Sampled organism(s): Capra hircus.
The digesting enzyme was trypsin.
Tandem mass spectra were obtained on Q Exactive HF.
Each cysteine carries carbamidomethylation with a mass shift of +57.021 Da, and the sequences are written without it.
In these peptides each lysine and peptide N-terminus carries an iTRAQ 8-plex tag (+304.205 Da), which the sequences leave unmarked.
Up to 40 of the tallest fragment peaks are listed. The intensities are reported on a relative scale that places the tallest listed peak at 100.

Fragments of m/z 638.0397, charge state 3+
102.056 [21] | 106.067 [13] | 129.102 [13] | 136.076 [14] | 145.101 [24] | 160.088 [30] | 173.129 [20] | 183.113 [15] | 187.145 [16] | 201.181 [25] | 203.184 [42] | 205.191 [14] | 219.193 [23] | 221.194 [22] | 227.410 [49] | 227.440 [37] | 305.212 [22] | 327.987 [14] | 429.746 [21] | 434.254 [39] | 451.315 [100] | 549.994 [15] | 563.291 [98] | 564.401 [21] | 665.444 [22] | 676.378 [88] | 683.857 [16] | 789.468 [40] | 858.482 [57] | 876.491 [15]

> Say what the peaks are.
451.315,y1
563.291,b2
676.378,b3
858.482,b5-H2O
789.468,b4
434.254,b1
305.212,whole tag
665.444,y3
102.056,immonium E
564.401,y2
876.491,b5

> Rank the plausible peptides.
EELLSLEETIK
Posterior probability: 0.99

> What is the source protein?
DH domain-containing protein (A0A8C2SGT2), residues 977 to 987; the same sequence is also encoded elsewhere (other genes: 6).

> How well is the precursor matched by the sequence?
Theoretical m/z = 638.0415, thus error = -2.8 ppm.

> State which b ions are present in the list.
b1, b2, b3, b4 and b5.

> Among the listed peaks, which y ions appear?
y1, y2 and y3.